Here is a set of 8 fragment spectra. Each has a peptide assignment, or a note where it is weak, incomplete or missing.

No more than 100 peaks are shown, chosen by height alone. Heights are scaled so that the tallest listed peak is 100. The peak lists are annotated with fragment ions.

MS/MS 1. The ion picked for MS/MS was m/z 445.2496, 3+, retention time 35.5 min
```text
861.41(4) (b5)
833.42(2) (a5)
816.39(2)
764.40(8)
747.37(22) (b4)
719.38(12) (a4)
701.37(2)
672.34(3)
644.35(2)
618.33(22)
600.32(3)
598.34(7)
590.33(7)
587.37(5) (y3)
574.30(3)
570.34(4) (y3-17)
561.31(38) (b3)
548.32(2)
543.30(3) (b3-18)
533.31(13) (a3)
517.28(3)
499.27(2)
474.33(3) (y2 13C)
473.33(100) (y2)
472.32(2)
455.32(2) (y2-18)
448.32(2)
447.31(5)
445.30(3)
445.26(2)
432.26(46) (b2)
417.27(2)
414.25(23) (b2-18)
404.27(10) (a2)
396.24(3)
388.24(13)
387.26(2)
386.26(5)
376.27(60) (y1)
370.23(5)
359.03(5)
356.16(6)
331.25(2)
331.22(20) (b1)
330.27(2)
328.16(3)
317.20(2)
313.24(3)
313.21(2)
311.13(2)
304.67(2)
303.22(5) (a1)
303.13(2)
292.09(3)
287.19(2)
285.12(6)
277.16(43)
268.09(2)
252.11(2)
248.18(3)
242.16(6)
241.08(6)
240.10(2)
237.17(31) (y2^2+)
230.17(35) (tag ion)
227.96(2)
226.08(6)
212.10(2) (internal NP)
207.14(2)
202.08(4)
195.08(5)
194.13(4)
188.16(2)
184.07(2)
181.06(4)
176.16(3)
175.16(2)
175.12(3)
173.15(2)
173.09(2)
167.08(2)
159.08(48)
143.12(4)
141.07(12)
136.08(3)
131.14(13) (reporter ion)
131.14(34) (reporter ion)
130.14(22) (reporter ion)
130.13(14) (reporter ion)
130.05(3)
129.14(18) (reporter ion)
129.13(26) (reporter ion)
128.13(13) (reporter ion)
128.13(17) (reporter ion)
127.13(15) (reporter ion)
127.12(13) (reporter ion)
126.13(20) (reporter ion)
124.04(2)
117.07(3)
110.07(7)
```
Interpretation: (+229.16)-TTEE(+57.02)NPK(+229.16)
Est. probability: 0.50
Close rivals: (+229.16)-TTE(+57.02)ENPK(+229.16) (confidence 0.25)
The doubt is over which residue is modified.
Observed mass: 1332.727 Da

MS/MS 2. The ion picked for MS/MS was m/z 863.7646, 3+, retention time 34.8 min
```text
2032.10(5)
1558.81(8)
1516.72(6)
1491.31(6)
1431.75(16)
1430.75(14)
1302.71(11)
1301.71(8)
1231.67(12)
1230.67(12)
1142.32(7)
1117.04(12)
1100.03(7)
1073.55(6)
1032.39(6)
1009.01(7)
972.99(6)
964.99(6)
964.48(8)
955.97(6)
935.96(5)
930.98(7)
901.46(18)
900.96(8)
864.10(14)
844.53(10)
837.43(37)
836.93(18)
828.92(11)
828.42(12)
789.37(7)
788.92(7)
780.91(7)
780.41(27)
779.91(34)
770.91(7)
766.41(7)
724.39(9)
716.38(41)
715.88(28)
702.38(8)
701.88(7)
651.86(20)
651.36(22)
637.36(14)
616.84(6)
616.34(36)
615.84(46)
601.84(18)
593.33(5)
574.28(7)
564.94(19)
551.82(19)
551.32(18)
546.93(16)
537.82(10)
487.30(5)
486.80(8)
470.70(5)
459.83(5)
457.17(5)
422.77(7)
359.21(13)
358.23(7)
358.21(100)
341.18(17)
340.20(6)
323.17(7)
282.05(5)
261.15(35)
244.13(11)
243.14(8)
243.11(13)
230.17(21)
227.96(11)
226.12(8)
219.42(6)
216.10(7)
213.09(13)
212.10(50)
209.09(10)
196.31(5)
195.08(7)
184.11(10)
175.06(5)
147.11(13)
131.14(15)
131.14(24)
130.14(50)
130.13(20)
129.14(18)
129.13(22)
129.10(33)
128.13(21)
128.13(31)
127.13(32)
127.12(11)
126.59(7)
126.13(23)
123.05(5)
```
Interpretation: no confident match
Observed mass: 2588.272 Da

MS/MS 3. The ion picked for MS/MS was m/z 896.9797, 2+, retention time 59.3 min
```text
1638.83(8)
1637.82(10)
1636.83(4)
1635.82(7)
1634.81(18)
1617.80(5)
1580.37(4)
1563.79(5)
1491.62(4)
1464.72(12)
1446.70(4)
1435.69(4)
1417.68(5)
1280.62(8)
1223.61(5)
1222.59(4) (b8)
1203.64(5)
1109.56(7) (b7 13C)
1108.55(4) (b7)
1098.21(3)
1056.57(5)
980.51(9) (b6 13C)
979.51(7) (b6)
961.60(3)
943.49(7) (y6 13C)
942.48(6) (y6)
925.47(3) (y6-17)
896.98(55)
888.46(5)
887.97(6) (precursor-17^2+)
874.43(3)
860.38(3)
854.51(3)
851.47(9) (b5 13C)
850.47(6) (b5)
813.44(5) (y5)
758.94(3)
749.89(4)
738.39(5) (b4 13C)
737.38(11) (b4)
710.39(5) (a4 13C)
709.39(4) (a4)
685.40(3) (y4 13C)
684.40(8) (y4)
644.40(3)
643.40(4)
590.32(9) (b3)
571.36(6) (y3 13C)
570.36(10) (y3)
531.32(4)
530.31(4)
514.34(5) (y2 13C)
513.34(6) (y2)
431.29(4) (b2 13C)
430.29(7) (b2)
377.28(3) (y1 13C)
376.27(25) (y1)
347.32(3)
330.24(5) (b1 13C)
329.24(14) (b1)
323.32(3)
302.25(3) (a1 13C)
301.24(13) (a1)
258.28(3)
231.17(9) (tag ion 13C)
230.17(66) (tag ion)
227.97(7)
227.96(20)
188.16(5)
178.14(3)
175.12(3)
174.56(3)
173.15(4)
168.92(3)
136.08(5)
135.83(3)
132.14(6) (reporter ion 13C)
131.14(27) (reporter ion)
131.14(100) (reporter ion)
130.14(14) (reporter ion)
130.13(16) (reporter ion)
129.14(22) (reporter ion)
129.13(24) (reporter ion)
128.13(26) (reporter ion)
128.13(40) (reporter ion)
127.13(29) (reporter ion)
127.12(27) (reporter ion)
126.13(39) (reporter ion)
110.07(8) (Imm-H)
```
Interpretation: (+229.16)-VTC(+57.02)FIEENGHK(+229.16) selected as M+1
Est. probability: 0.99
Close rivals: none in contention
Modified residues: a TMT 6/10/11-plex tag on the N-terminus, carbamidomethylation on C3 and a TMT 6/10/11-plex tag on K11
Calculated mass: 1790.9391 Da
Intensity explained: 71%
Observed mass: 1791.945 Da (M+1 peak)

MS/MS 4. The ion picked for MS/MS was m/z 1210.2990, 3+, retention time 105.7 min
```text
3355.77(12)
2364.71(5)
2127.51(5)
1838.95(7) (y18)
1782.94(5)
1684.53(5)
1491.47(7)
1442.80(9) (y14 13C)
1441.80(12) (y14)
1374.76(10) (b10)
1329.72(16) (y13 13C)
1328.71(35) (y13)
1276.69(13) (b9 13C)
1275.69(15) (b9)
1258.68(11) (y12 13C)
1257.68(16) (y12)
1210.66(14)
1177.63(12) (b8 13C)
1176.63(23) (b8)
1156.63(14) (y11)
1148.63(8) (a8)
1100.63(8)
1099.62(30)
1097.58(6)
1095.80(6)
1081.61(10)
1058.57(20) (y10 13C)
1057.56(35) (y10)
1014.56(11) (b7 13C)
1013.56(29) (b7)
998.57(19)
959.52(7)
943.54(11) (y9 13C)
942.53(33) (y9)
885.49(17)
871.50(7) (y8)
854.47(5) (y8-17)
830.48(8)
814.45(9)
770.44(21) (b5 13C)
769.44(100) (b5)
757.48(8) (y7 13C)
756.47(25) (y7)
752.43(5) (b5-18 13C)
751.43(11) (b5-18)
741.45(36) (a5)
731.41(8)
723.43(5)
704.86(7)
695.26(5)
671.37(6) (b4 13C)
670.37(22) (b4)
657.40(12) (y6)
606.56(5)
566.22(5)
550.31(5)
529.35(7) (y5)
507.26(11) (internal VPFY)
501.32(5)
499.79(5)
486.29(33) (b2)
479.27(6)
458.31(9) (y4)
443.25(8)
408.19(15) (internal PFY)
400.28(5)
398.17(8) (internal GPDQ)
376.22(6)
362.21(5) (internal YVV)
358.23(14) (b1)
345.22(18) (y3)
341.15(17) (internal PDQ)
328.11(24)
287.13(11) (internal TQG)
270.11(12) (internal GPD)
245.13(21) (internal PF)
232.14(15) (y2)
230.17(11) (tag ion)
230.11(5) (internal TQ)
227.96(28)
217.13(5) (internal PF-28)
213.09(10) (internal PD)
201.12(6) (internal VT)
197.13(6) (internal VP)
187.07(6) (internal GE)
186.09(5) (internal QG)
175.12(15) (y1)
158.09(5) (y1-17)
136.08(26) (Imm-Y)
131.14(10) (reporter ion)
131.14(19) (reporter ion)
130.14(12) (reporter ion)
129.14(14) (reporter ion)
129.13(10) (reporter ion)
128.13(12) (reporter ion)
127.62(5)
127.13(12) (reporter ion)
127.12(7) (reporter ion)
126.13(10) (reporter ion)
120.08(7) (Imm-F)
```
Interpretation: (+229.16)-QQPSVPFYVVTQGEGPDQLATVDADVQAILGR selected as M+1
Est. probability: 0.95
Close rivals: none in contention
Modified residues: a TMT 6/10/11-plex tag on the N-terminus
Calculated mass: 3626.8783 Da
Intensity explained: 77%
Observed mass: 3627.875 Da (M+1 peak)

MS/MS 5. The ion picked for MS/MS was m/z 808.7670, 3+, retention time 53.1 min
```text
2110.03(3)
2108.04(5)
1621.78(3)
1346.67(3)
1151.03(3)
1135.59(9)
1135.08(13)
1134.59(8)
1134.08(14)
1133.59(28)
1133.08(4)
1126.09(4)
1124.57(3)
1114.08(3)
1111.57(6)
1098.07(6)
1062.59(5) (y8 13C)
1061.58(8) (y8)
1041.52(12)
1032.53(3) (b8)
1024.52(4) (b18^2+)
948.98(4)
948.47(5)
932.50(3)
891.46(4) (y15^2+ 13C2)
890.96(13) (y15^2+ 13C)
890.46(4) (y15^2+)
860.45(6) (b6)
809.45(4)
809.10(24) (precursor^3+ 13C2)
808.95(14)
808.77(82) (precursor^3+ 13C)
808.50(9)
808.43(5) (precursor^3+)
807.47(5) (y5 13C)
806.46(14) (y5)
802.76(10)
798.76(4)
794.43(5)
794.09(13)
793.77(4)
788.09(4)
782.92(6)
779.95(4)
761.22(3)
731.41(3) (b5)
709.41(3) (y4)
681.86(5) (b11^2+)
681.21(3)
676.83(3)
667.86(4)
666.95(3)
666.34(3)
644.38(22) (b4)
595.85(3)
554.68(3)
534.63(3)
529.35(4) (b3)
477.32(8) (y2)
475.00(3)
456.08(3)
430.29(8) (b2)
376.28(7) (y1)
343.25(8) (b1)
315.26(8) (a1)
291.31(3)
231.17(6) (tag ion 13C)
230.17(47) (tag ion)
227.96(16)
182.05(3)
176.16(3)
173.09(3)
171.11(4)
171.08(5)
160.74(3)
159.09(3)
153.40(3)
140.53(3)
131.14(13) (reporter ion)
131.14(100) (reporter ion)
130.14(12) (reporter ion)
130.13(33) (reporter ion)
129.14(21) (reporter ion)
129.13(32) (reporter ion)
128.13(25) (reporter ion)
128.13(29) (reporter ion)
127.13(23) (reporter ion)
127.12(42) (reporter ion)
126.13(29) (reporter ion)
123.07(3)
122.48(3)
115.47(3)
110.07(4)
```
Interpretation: (+229.16)-LSVDSEATSSRPGTPTMTK(+229.16) selected as M+1
Est. probability: 0.99
Close rivals: none in contention
Modified residues: a TMT 6/10/11-plex tag on the N-terminus and a TMT 6/10/11-plex tag on K19
Calculated mass: 2422.2779 Da
Intensity explained: 68%
Observed mass: 2423.279 Da (M+1 peak)

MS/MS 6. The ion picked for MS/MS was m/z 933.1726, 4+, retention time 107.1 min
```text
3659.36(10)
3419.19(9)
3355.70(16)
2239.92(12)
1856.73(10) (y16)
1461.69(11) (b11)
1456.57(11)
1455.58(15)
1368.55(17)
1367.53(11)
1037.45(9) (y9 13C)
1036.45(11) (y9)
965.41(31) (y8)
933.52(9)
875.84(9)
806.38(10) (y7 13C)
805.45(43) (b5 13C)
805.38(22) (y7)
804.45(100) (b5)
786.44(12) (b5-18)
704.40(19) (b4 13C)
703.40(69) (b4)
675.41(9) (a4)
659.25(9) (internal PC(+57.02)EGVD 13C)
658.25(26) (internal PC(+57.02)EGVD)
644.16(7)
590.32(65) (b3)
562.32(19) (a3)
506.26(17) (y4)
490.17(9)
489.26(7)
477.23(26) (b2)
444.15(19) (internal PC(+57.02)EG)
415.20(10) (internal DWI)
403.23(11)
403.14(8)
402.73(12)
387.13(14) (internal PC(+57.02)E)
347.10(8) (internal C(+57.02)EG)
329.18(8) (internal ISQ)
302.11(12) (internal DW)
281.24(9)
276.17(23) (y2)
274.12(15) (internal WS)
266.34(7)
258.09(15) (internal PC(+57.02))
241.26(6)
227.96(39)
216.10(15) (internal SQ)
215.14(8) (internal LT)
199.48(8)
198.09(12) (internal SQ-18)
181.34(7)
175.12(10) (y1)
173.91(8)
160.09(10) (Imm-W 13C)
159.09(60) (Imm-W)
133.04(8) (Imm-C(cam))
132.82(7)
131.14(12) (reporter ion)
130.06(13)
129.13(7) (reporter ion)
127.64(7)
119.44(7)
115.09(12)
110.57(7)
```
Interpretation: (+229.16)-SC(+57.02)LLTPC(+57.02)EGVDWIISQWSGC(+57.02)N(+0.98)AC(+57.02)GQNTETR
Est. probability: 0.70
Close rivals: (+229.16)-SC(+57.02)LLTPC(+57.02)EGVDWIISQ(+0.98)WSGC(+57.02)NAC(+57.02)GQNTETR (confidence 0.10)
The doubt is over which residue is modified.
Observed mass: 3728.661 Da

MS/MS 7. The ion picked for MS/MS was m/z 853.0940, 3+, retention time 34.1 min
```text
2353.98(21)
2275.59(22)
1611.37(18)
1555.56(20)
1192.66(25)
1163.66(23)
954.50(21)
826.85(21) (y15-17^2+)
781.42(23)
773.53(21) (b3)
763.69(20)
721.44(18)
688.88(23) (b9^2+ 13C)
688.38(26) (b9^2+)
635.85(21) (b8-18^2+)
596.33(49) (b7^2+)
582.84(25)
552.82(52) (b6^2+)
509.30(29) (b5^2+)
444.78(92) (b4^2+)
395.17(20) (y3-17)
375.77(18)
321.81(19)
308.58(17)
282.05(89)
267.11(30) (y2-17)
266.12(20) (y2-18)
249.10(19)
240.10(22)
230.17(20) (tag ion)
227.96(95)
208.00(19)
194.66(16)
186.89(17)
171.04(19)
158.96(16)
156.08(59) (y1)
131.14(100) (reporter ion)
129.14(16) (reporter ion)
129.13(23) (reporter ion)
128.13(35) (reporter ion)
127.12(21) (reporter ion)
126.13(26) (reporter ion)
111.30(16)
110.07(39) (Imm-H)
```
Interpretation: (+229.16)-K(+229.16)SVDESSPSANNSQQQQQH
Est. probability: 0.90
Close rivals: none in contention
Modified residues: a TMT 6/10/11-plex tag on the N-terminus and a TMT 6/10/11-plex tag on K1
Calculated mass: 2556.2570 Da
Intensity explained: 55%
Observed mass: 2556.260 Da
Cleavage: one end was not made by the enzyme

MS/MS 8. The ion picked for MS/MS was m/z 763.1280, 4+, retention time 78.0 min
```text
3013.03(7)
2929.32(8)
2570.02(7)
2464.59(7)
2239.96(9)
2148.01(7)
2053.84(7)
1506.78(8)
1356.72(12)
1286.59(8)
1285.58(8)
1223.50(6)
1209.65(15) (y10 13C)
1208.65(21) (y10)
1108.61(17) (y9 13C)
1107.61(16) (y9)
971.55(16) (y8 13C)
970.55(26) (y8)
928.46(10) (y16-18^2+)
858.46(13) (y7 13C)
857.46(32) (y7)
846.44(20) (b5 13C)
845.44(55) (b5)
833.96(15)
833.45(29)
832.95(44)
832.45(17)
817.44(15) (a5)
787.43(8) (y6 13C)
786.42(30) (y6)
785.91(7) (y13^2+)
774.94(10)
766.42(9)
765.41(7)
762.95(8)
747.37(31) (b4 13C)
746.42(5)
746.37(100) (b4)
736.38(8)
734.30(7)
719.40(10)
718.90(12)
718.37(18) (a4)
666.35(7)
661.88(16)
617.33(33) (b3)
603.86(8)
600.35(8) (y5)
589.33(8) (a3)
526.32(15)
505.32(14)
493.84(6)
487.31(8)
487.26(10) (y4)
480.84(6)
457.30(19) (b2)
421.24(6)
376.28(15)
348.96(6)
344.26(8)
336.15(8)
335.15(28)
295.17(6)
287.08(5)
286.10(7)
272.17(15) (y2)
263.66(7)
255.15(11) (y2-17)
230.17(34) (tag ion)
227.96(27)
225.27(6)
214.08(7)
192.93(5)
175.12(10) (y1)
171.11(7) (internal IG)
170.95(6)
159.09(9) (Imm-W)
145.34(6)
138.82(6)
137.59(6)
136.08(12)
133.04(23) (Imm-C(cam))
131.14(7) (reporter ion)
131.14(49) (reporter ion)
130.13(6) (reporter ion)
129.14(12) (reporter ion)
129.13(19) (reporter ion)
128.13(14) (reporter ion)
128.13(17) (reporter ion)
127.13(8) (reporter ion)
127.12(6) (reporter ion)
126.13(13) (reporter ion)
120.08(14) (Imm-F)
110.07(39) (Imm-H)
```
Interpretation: (+229.16)-INC(+57.02)EVIGC(+57.02)STDSQFTHLAWINTPR selected as M+1
Est. probability: 0.99
Close rivals: none in contention
Modified residues: a TMT 6/10/11-plex tag on the N-terminus, carbamidomethylation on C3 and carbamidomethylation on C8
Calculated mass: 3047.4796 Da
Intensity explained: 61%
Observed mass: 3048.483 Da (M+1 peak)

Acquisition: Origin (species): Drosophila melanogaster. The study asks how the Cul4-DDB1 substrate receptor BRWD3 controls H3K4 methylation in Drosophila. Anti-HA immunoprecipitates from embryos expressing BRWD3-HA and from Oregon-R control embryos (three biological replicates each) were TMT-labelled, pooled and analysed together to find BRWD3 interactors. The sample: material: embryos; time: 18-24 h after egg laying; extract: anti-HA immunoprecipitation; mixed conditions: BRWD3-HA IP and Oregon-R control IP, 3 replicates each. Digested with trypsin. Instrument: Orbitrap Fusion, HCD.